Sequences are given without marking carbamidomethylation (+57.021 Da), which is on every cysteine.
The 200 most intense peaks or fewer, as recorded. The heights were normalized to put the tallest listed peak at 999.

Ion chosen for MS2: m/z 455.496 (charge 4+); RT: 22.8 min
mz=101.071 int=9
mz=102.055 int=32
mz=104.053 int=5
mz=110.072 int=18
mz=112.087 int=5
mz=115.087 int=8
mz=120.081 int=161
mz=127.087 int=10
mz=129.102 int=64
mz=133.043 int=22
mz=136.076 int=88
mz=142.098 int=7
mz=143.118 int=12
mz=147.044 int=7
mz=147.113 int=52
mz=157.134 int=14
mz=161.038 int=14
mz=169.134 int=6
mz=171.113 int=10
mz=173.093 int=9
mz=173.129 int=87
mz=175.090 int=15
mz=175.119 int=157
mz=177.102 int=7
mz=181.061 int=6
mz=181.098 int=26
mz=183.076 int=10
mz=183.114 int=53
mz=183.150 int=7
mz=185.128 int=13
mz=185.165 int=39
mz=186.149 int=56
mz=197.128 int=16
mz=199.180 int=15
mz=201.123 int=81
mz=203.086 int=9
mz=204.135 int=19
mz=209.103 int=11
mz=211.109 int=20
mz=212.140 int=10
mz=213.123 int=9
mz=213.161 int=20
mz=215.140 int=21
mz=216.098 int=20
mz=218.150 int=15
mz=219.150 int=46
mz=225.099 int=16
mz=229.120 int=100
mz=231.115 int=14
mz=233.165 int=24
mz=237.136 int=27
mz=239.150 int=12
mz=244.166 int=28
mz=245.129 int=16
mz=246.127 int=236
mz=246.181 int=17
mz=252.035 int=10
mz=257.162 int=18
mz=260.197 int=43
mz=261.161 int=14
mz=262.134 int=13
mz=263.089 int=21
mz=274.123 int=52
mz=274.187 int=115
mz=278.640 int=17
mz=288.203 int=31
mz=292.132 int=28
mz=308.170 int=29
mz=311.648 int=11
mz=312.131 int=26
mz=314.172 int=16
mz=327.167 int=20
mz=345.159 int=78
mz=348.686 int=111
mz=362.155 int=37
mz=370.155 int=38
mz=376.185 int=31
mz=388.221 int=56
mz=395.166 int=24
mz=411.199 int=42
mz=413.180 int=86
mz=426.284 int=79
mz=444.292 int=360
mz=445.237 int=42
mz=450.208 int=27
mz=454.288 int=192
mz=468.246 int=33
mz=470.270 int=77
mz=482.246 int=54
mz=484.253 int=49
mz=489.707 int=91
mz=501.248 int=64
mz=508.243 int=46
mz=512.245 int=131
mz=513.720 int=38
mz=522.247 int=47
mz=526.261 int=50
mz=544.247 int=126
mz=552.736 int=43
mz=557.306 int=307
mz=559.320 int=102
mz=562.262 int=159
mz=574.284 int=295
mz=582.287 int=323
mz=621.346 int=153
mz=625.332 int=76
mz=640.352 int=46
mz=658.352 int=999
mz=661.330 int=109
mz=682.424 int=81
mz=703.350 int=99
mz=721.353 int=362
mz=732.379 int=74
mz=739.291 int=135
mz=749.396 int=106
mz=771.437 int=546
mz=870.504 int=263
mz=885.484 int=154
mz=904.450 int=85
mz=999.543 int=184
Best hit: KTNTEFVEVITSSHVK
How sure: secure
Mods: none | Chemical formula: C80H131N21O27 | Calculated monoisotopic mass: 1817.9523 Da | Share of listed intensity explained: 45% | Bond coverage: 11 of 15 | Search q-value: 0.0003 | From protein: diaminopimelate epimerase (PPAR00522_LOCUS17895, A0A7S0VFM3) | Residues: 226-241
Fragment annotation:
102.055: imm. E
110.072: imm. H
120.081: imm. F
129.102: y1-H2O
147.113: y1
185.165: internal-VI-CO
197.128: internal-IT-H2O
201.123: internal-VE-CO
211.109: internal-VE-H2O
212.140: b2-H2O
213.123: b2-NH3
213.161: internal-VI
215.140: internal-IT
216.098: internal-TN
225.099: internal-SH
229.120: internal-VE
237.136: internal-HV
246.181: y2
278.640: b5-H2O++
312.131: internal-SSH
327.167: b3-NH3
376.185: internal-EFV
411.199: internal-SSHV
413.180: internal-TSSH
445.237: b4
470.270: y4
557.306: y5
574.284: b5
658.352: y6
721.353: b6
771.437: y7
870.504: y8
999.543: y9

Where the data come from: The biological source of the sample is Polytomella sp. SAG 198.80. Sample conditions: strain: SAG 198.80; material: cells; medium: HBP medium with butyrate (1 gC/L); time: exponential growth phase. Proteolysis was carried out with trypsin. MS used: Q Exactive HF.